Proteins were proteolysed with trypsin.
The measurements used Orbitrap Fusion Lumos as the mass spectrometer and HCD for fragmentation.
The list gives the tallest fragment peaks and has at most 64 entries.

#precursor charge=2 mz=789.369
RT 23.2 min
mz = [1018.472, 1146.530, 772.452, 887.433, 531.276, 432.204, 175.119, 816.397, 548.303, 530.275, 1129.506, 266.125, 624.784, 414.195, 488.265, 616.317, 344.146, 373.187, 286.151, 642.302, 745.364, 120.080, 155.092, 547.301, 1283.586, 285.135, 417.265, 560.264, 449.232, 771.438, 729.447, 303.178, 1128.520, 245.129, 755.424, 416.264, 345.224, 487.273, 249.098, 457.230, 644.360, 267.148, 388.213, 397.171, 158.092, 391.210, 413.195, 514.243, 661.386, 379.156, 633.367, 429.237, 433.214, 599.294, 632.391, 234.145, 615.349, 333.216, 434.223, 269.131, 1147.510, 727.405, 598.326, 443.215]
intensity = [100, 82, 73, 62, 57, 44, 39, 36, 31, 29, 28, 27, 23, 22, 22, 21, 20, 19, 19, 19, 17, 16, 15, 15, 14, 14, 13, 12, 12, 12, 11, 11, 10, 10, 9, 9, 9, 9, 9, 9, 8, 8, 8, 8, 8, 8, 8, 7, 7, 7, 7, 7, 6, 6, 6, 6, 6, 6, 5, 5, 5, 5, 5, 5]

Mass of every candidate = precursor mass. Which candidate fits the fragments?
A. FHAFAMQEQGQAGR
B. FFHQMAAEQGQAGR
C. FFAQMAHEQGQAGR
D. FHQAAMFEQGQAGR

B, namely FFHQMAAEQGQAGR. Totals of matched b and y ions: 8 for A, 15 for B, 9 for C and 9 for D.

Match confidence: confident
Peak labels: imm(F) (120.08), y1-NH3 (158.09), y1 (175.12), int(HQ) (266.13), a2 (267.15), int(FH) (285.14), y3-NH3 (286.15), y3 (303.18), y7++ (373.19), int(FHQ) (413.20), b3-H2O (414.20), b3 (432.20), y5 (488.27), b4 (560.26), y6-NH3 (599.29), y6 (616.32), y12++ (642.30), y7 (745.36), y8 (816.40), y9 (887.43), y10 (1018.47), y11-H2O (1128.52), b10-H2O (1129.51), y11 (1146.53), b10 (1147.51), y12 (1283.59)